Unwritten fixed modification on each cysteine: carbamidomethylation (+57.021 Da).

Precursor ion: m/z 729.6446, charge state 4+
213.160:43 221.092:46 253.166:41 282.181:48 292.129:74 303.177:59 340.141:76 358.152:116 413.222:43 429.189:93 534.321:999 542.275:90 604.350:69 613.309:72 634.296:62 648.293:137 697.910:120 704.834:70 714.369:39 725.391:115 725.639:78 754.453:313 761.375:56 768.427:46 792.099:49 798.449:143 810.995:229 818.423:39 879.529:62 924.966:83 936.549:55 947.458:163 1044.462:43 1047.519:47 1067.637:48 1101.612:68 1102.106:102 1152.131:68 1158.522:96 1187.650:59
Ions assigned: {"y3": 303.177, "y8": 798.449, "y10": 1067.637, "y10++": 534.321, "y13++": 697.910, "y14++": 754.453, "y15++": 810.995, "y16++": 879.529, "y17++": 936.549, "y21++": 1101.612, "y22++": 1152.131, "y22+++": 768.427, "y23++": 1187.650, "y23+++": 792.099, "b3": 358.152, "b4": 429.189, "b5": 542.275, "b6": 613.309, "b12": 1158.522, "b13++": 648.293, "b14++": 704.834, "b15++": 761.375, "b18++": 924.966, "b3-H2O": 340.141, "prec-NH3++++": 725.391, "internal LV": 213.160, "internal GY": 221.092, "internal GYA": 292.129, "prec-NH3++++ iso1": 725.639, "y21++ iso1": 1102.106}
Rank 1: HGYALATGGTDNHLLLVDLRPIGVEGAR - probable, 90%
Chemical formula: C128H207N39O39
Monoisotopic mass: 2914.5413 Da
Error: +2.7 ppm
Intensity explained: 86%
Observed mass: 2914.549 Da
Stretches of unproven order: H1-Y3, G8-D11, L16-D18, L19-R20, P21-E25, G26-R28

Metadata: Digested with trypsin. Dissociation method: HCD.